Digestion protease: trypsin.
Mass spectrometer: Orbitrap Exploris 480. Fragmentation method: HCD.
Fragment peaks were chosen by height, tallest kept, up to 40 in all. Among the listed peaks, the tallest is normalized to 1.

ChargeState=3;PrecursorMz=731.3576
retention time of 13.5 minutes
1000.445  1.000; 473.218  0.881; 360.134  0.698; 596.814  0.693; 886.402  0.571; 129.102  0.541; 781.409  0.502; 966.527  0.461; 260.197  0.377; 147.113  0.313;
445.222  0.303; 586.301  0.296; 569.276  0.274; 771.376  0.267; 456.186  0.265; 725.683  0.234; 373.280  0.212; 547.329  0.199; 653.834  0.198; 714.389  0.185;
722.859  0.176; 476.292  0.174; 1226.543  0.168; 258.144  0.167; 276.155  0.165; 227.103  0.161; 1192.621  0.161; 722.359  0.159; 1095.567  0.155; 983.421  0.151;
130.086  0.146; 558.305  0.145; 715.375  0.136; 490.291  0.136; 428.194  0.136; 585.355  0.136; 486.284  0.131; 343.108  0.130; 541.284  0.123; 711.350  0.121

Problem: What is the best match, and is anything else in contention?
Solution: GNQRVTDDNPEGKYQTLEK
Chance of being right: 99%

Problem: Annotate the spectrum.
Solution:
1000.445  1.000 b9; 473.218  0.881 none; 360.134  0.698 none; 596.814  0.693 y10(2+); 886.402  0.571 b8; 129.102  0.541 y1-H2O; 781.409  0.502 y6; 966.527  0.461 y8; 260.197  0.377 none; 147.113  0.313 y1;
445.222  0.303 none; 586.301  0.296 none; 569.276  0.274 none; 771.376  0.267 b7; 456.186  0.265 none; 725.683  0.234 precursor-NH3(3+); 373.280  0.212 none; 547.329  0.199 none; 653.834  0.198 y11(2+); 714.389  0.185 none;
722.859  0.176 none; 476.292  0.174 none; 1226.543  0.168 b11; 258.144  0.167 y2-H2O; 276.155  0.165 y2; 227.103  0.161 internal PE; 1192.621  0.161 y10; 722.359  0.159 none; 1095.567  0.155 y9; 983.421  0.151 b9-NH3;
130.086  0.146 y1-NH3; 558.305  0.145 none; 715.375  0.136 none; 490.291  0.136 y4; 428.194  0.136 none; 585.355  0.136 none; 486.284  0.131 none; 343.108  0.130 none; 541.284  0.123 none; 711.350  0.121 y12(2+)